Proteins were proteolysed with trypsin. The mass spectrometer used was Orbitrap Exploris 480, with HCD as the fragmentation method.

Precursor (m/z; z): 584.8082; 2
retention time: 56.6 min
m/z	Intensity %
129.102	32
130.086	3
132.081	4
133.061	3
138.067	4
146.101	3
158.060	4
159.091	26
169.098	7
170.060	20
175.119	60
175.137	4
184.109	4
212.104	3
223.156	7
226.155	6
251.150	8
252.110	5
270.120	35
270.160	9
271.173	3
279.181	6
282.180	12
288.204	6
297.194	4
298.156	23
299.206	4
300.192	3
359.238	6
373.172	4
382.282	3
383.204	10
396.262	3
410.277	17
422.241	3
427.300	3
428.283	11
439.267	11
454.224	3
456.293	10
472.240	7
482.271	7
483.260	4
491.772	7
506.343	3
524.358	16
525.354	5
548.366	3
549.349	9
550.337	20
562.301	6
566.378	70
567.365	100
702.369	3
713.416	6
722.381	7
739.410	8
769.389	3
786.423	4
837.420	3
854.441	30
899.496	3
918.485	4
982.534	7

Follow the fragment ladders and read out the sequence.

The precursor at m/z 584.8082, charge 2+, has a neutral mass of 1167.602 Da.

y ladder, read from the C-terminal end, beginning with water plus a proton (19.018):
y1 133.061: +114.043 = N
y2 270.120: +137.059 = H
y3 383.204: +113.084 = L/I
y4 482.271: +99.067 = V
y ion 739.410: +257.139 = a gap that may be E + K, or R + T (this step gives no order)
y ion 854.441: +115.031 = D
y ion 982.534: +128.093 = K
Between the last y ion and the whole peptide (MH+): 186.08 = W

b-ion series, N-terminus onward, starting at 1.007 (a proton):
b ion 786.423: +785.416 = a gap, left open
b ion 899.496: +113.073 = L/I
The whole peptide (MH+ - H2O) lies 251.10 above the last b ion, matching a gap that may be H + N (this step gives no order)

Together the steps give WKD[gap 257.139]VLHN, with each open stretch written as its mass. Mass does not tell L from I, so L stands for either.

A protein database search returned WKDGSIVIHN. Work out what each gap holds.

The gap of 257.139 is GSI, calculated 257.138.
Its calculated mass is 1167.604 Da, and the precursor gives 1167.602.

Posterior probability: 99%
Matched peaks:
| m/z | ion |
|---|---|
| 133.061 | y1 |
| 270.120 | y2 |
| 383.204 | y3 |
| 482.271 | y4 |
| 739.410 | y7 |
| 854.441 | y8 |
| 982.534 | y9 |
| 491.772 | y9(2+) |
| 786.423 | b7 |
| 899.496 | b8 |
| 252.110 | y2-H2O |
| 722.381 | y7-NH3 |
| 837.420 | y8-NH3 |
| 483.260 | y9-NH3(2+) |
| 298.156 | b2-NH3 |
| 769.389 | b7-NH3 |
| 282.180 | internal SIV-H2O |
| 300.192 | internal SIV |
| 373.172 | internal DGSI |
| 159.091 | imm. W |